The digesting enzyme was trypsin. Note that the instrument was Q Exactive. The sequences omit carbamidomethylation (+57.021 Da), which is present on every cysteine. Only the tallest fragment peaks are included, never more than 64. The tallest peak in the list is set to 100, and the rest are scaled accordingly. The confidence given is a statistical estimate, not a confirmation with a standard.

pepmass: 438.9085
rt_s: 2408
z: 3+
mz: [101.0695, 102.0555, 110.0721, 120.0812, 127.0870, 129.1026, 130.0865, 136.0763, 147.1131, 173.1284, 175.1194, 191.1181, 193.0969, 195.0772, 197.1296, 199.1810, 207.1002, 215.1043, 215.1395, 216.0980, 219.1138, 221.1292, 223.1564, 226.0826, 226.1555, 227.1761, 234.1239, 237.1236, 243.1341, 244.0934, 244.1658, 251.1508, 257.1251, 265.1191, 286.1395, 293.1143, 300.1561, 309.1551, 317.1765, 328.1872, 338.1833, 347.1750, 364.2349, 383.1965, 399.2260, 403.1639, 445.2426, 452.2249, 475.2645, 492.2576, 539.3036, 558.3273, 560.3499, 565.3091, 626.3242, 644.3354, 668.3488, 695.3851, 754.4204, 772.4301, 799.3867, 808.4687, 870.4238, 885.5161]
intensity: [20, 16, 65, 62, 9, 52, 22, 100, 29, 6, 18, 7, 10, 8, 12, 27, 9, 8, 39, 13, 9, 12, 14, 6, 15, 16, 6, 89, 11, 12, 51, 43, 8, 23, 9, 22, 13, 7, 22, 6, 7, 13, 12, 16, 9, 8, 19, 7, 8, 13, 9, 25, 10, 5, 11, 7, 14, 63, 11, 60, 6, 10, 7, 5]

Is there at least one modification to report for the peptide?
No reportable modification.

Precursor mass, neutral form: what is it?
The m/z less the proton mass (1.00728), all multiplied by 3, is 1313.704 Da.

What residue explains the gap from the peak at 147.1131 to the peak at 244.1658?
For a gap of 97.0527, the match is proline (P), with residue mass 97.0528.

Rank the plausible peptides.
* TYEILHLSNPK | very high

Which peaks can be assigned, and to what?
136.0763 Imm-Y; 237.1236 a2; 110.0721 Imm-H; 695.3851 y6; 129.1026 y1-H2O; 244.1658 y2; 147.1131 y1; 558.3273 y5; 265.1191 b2; 130.0865 y1-NH3; 445.2426 y4; 102.0555 Imm-E; 226.1555 y2-H2O; 364.2349 internal-ILH; 808.4687 y7; 338.1833 internal-HLS; 452.2249 internal-HLSN